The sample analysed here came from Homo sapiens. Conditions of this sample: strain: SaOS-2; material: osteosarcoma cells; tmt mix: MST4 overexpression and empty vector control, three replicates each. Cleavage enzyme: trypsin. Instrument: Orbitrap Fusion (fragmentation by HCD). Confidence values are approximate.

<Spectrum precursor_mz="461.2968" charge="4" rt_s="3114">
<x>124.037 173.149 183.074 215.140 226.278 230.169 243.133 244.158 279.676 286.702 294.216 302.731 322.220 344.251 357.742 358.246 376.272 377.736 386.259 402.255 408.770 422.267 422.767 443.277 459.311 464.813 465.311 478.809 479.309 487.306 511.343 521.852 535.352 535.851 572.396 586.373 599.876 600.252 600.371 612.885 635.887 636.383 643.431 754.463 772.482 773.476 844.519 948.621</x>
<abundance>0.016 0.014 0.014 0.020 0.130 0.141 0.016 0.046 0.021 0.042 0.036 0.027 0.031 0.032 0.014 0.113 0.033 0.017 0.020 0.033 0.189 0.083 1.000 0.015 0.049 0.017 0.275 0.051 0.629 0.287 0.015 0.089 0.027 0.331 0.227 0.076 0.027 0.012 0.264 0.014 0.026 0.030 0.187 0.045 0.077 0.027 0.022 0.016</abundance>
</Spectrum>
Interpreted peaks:
376.272: y1 +K[TMT6plex]
459.311: y2 +T[Dehydrated]
572.396: y3 +L
286.702: y3++
643.431: y4 +A
322.220: y4++
772.482: y5 +E
294.216: b1++ +[TMT6plex]-K[TMT6plex]
358.246: b2++ +Q
844.519: b3 +E
422.767: b3++
479.309: b4++ +L
535.851: b5++ +L
600.371: b6++ +E
635.887: b7++ +A
754.463: y5-H2O
377.736: y5-H2O++
215.140: internal-EL-CO
243.133: internal-EL
230.169: cleaved tag
636.383: b7++ isotope
Sequence: [TMT6plex]-K[TMT6plex]QELLEALT[Dehydrated]K[TMT6plex]
How sure: 90%
Modified residues: a TMT 6/10/11-plex tag on the N-terminus, a TMT 6/10/11-plex tag on K1, dehydration on T9 and a TMT 6/10/11-plex tag on K10
Elemental formula: C76[13C]12H151N16[15N]3O22
Error: -0.7 ppm
Share of listed intensity explained: 68%
Residues whose order the peaks leave open: none